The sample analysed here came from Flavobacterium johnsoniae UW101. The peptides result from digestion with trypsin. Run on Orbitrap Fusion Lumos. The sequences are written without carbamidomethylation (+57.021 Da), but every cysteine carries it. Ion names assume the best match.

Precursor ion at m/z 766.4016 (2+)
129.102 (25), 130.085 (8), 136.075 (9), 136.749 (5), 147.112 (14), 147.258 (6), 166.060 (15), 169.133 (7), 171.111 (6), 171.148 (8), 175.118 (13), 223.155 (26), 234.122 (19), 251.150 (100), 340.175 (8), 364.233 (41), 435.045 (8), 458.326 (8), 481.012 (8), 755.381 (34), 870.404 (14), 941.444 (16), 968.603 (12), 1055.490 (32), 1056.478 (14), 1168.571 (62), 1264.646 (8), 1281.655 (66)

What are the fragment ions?
y1 +R 175.118
y6 755.381
y7 +D 870.404
y8 +A 941.444
y9 +N 1055.490
y10 +L 1168.571
y11 +L 1281.655
b2 +LH 251.150
b3 +L 364.233
a2 223.155
Imm-Y 136.075

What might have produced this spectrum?
LHLLNADQFAAYR
Posterior probability: 99%

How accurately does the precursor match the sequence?
Referenced to the computed m/z of 766.4044, the error is -3.7 ppm.

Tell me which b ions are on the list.
b2 and b3.